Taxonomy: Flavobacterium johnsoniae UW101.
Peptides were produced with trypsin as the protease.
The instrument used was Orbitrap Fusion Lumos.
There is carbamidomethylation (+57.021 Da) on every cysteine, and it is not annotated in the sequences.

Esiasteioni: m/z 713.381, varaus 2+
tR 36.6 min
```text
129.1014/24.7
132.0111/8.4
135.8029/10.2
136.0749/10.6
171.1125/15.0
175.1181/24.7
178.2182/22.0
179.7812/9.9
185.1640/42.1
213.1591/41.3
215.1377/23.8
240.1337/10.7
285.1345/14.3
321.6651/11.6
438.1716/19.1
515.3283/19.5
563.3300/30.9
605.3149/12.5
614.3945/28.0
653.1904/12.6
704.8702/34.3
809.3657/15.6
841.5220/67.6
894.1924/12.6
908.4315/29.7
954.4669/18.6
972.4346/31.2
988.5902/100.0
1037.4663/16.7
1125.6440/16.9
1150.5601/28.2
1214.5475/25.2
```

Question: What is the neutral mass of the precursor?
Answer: 1424.747 Da = 2 × (m/z − 1.00728).

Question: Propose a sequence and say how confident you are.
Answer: NGEHFQVVNLLR, almost certain, 99%

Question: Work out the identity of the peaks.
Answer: 988.5902 = y8 | 841.5220 = y7 | 704.8702 = precursor-17^2+ | 563.3300 = y9^2+ | 614.3945 = y5 | 175.1181 = y1 | 515.3283 = y4 | 438.1716 = b4 | 1125.6440 = y9 | 285.1345 = internal-HF

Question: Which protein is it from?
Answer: Superfamily I DNA and RNA helicase-like protein (Fjoh_3656, A5FDQ1), residues 404 to 415.

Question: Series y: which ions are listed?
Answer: y1, y4, y5, y7, y8 and y9.